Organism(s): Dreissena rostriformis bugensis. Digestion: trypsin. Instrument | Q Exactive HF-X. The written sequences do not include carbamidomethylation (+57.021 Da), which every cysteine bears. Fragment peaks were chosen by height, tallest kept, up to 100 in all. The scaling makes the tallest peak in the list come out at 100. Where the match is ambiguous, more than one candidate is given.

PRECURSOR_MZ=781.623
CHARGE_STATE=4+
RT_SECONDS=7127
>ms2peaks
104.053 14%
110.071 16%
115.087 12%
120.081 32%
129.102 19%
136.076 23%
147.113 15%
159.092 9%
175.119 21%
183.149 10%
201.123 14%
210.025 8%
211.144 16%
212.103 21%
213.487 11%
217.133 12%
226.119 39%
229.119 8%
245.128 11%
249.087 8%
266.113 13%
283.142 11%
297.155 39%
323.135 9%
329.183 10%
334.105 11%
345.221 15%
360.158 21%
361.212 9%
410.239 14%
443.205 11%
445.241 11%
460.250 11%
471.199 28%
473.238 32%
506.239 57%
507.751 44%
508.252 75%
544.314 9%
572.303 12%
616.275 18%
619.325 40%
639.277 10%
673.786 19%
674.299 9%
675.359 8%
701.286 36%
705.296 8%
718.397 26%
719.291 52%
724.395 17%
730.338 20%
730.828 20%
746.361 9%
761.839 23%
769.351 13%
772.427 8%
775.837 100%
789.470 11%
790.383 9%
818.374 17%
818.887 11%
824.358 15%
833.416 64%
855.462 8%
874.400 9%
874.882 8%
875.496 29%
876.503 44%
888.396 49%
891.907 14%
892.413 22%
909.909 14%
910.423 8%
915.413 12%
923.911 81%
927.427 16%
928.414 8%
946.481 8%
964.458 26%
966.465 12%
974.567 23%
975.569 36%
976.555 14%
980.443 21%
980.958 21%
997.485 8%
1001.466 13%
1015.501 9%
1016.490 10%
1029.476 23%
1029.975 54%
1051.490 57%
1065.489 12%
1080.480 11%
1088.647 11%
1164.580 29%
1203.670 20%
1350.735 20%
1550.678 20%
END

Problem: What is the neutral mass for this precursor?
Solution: Computed: 3122.463 Da. Method: (m/z − 1.00728) × 4.

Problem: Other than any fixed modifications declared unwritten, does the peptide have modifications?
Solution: None.

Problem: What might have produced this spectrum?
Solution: GFEHPSEVQHECIPQAILSMDVLCQAK (prob. 99%)

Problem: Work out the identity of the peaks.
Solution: 104.053 (imm M), 110.071 (imm H), 120.081 (imm F), 129.102 (y1-H2O), 147.113 (y1), 201.123 (y2-NH3), 297.155 (int(PQA)), 329.183 (y3-NH3), 334.105 (int(SMD)), 410.239 (int(IPQA)), 443.205 (a4), 471.199 (b4), 506.239 (y4), 616.275 (b16^3+), 619.325 (y5), 639.277 (b11^2+), 718.397 (y6), 719.291 (b12^2+), 775.837 (b13^2+), 824.358 (b14^2+), 833.416 (y7), 888.396 (b15^2+), 915.413 (b16-NH3^2+), 923.911 (b16^2+), 964.458 (y8), 980.443 (b17^2+), 1051.490 (y9), 1164.580 (y10), 1550.678 (b13)

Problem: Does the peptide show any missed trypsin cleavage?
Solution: It has none.